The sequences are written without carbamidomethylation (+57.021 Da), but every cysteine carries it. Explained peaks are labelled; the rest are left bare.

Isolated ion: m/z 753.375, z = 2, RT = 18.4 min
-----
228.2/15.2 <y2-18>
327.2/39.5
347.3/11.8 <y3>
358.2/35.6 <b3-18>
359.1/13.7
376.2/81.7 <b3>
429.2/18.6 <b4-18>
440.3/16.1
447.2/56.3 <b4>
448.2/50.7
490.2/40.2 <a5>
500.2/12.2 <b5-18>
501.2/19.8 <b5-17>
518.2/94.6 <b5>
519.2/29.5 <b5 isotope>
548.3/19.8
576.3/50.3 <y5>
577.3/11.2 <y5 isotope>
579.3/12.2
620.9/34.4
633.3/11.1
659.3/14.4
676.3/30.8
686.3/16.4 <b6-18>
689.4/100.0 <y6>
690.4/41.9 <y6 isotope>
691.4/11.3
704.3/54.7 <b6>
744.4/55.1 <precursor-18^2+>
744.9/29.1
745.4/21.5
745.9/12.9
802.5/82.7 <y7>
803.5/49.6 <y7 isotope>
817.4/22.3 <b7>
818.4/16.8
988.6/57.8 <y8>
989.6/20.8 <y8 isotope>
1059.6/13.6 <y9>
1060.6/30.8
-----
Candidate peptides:
* CSQAAWLLNDTVK, probability 99%
Mods: only the fixed ones | Calculated monoisotopic mass: 1504.7344 Da | Intensity explained: 73% | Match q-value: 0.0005 | Protein: ATP-dependent bile acid permease (YBT1, P32386) | Protein positions: 778-790 | Species: Saccharomyces cerevisiae | Observed mass: 1504.735 Da | Specificity: one end was not made by the enzyme

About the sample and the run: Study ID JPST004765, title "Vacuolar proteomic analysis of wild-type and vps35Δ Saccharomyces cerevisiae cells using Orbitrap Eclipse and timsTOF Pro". The biological source of the sample is Saccharomyces cerevisiae. Conditions of this sample: strain: BY4741; material: isolated vacuoles; genotype: vps35 deletion; time: stationary phase. Digestion protease: trypsin. Expect fragment mass errors of up to 0.5 m/z.